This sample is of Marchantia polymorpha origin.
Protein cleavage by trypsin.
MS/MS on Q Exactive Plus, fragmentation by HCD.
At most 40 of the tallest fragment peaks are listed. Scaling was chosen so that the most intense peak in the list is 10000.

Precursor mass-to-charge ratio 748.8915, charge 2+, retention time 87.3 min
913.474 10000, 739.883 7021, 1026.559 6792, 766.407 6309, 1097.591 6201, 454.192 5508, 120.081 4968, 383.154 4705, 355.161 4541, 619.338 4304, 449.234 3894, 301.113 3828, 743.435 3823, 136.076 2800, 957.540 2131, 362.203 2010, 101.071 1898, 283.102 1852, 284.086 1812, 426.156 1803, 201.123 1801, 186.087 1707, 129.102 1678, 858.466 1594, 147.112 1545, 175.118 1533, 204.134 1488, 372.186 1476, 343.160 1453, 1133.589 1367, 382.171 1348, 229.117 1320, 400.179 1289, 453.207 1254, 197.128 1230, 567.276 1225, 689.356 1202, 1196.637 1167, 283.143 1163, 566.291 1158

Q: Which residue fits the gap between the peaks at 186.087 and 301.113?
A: Measured gap 115.026 versus residue mass 115.027: a match to aspartate (D).

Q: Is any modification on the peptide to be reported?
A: Modifications to report: none.

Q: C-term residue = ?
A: Lysine (K).

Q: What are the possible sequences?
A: QGDVALFFGLSGTGK [secure]

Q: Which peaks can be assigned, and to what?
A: y9 = 913.474; prec-H2O^2+ = 739.883; y10 = 1026.559; y8 = 766.407; y11 = 1097.591; b5-NH3 = 454.192; imm(F) = 120.081; b4-NH3 = 383.154; y7 = 619.338; y5 = 449.234; b3 = 301.113; y4 = 362.203; a1 = 101.071; b3-H2O = 283.102; b3-NH3 = 284.086; LS internal = 201.123; b2 = 186.087; y1-H2O = 129.102; y1 = 147.112; y2 = 204.134; a4 = 372.186; GDVA internal = 343.160; b4-H2O = 382.171; b4 = 400.179; b5-H2O = 453.207; b6-NH3 = 567.276; b6-H2O = 566.291

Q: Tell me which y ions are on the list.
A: y1, y2, y4, y5, y7, y8, y9, y10 and y11.

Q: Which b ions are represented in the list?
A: b2, b3 and b4.